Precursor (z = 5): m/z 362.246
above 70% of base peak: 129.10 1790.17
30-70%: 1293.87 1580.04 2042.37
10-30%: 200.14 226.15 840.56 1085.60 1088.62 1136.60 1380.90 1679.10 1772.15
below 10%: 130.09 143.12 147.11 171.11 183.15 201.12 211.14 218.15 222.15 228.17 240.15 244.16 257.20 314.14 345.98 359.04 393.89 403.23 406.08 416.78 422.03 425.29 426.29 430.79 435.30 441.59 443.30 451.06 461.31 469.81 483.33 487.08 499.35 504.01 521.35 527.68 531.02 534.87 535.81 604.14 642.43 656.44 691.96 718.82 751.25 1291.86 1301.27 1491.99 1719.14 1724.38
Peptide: KVAKSPKKAKVAKPKKA, probability 99%
PTMs: none
Theoretical neutral mass: 1806.1931 Da
Share of listed intensity explained: 26%
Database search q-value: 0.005
Protein: Histone H1.2 (H1-2, P16403)
Location: 169-185
Protein's organism: Homo sapiens
Ion assignments:
- y15, 1580.04
- y12, 1293.87
- y16, 1679.10
- y13, 1380.90
- y2-H2O, 200.14
- y4, 443.30
- y2, 218.15
- y8++, 435.30
- y2-NH3, 201.12
- y6, 642.43
- y4++, 222.15
- y10++, 534.87
- b8-H2O++, 425.29
- b2-NH3, 211.14
- b2, 228.17
- b9++, 469.81

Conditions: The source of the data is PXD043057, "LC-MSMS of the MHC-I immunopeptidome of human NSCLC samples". The analysed material came from Homo sapiens. Experimental condition: material: lung tumor tissue; clinical group: non-small cell lung carcinoma; extract: MHC class I immunoprecipitation (W6/32), eluted peptides. No protease was used to prepare these peptides. The instrument used was orbitrap.